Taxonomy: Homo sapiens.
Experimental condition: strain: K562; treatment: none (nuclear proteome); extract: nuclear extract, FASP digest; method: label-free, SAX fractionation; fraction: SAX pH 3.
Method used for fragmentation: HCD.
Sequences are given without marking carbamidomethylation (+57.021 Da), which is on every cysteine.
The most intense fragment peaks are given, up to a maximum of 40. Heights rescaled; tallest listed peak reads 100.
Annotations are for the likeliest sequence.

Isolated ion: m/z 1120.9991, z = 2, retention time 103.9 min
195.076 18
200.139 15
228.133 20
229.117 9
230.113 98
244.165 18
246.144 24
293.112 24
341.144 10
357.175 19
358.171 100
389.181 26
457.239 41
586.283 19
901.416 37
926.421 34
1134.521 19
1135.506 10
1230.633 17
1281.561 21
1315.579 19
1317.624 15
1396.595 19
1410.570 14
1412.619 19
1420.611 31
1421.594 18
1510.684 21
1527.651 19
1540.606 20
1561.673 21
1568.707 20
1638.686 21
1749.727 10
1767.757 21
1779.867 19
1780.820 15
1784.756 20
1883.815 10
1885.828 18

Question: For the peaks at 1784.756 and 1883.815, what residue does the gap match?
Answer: The observed gap, 99.059, agrees with the residue mass of valine (V), 99.068.

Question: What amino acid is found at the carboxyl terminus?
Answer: N = asparagine.

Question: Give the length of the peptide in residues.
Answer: Residue count: 18.

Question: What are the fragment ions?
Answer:
246.14	y2
926.42	y7
1134.52	y9
1527.65	y12
1784.76	y14
1883.82	y15
230.11	b2
358.17	b3
457.24	b4
586.28	b5
1315.58	b11
1412.62	b12
228.13	y2-H2O
229.12	y2-NH3
357.18	y3-H2O
1638.69	y13-NH3
341.14	b3-NH3
293.11	int. YE
389.18	int. PYQ

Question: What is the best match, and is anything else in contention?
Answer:
  TQQVEQDMFAHPYQYELN, very high

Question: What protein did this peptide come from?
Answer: Exosome complex component 10 (EXOSC10, Q01780), residues 246 to 263.

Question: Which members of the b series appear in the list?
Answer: b2, b3, b4, b5, b11 and b12.

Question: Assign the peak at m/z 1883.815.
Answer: The ion observed at m/z 1883.815 is y15. It represents the last 15 residues (VEQDMFAHPYQYELN), charge 1+.